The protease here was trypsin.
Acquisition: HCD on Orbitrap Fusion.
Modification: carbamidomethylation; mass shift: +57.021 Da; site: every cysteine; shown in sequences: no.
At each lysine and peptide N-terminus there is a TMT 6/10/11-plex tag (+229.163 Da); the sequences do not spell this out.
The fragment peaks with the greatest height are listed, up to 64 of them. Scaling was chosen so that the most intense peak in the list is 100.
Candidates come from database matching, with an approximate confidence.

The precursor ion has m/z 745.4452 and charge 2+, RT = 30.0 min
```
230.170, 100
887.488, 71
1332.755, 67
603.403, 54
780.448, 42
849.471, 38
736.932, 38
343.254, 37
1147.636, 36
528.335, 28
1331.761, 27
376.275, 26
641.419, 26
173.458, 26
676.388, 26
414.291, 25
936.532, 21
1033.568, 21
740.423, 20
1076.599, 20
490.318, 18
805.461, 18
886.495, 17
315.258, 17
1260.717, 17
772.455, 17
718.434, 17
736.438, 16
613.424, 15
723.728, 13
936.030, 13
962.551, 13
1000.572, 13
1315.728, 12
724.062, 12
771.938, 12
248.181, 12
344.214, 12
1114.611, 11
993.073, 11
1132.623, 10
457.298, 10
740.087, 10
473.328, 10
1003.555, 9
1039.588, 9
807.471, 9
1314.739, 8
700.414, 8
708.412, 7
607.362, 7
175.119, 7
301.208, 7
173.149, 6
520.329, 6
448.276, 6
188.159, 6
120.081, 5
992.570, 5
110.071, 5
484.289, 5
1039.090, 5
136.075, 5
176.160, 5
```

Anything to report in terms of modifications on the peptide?
No, there is none to report.

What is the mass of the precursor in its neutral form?
The calculation (m/z − 1.00728) × 2 returns 1488.876 Da.

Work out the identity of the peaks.
- y1 +K, 376.275
- y2 +N, 490.318
- y3 +L, 603.403
- y4 +D, 718.434
- y5 +M, 849.471
- y6 +I, 962.551
- y7 +N, 1076.599
- y8 +A, 1147.636
- b1 +L, 343.254
- b2 +A, 414.291
- b3 +N, 528.335
- b4 +I, 641.419
- b5 +M, 772.455
- b6 +D, 887.488
- b7 +L, 1000.572
- b8 +N, 1114.611
- y4-H2O, 700.414
- a1, 315.258
- a4, 613.424
- p-H2O 2+, 736.438
- p-NH3 2+, 736.932
- intact tag, 230.170

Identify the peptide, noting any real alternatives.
{"LANIMDLNK": 0.99}